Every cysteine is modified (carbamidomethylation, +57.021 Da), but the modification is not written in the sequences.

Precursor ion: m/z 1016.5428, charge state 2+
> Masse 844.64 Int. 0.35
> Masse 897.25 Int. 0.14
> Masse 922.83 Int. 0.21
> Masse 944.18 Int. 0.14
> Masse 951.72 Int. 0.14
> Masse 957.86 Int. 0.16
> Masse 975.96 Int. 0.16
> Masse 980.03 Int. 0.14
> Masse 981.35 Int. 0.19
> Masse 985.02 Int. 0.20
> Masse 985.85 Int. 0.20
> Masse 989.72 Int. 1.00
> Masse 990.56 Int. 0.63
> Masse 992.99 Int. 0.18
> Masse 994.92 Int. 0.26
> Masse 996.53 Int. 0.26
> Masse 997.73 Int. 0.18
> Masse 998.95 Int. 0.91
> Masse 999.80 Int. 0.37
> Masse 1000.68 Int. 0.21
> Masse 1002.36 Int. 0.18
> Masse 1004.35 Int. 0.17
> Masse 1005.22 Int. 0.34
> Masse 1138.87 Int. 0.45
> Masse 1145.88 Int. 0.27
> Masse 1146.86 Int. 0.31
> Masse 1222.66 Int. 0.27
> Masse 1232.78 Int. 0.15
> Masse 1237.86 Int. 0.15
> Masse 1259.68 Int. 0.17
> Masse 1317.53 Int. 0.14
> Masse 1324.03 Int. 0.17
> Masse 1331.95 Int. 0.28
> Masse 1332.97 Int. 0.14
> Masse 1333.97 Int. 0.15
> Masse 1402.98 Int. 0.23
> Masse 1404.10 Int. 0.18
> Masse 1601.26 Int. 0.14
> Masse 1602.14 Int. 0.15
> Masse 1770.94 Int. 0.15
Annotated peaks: 1331.95: y(12)+, 1402.98: y(13)+, 981.35: y(19)++, 1770.94: b(18)+, 1145.88: y(10)+ or b(12)+, 1601.26: y(15)+ or b(16)+, 1332.97: y(12)+ 13C, 1404.10: y(13)+ 13C
Best hit: AGM[+15.9949]GVVVASVEETLQIVASR
Match confidence: highly likely, 90%
Other candidates: none in contention
PTMs: oxidation on M3; Formula: C86H150N24O30S; Explained intensity: 15%; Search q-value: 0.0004; Neutral mass: 2031.071 Da

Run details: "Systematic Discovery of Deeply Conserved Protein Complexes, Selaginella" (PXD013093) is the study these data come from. The origin of the sample is Selaginella moellendorffii. Recorded for this sample: run type: fraction series; material: green tissue; extract: native protein extract, size exclusion chromatography; fraction: SEC fraction 30. Protease: trypsin. Acquisition was done on Orbitrap Fusion Lumos. Fragment masses are of low resolution, good to about 0.5 m/z.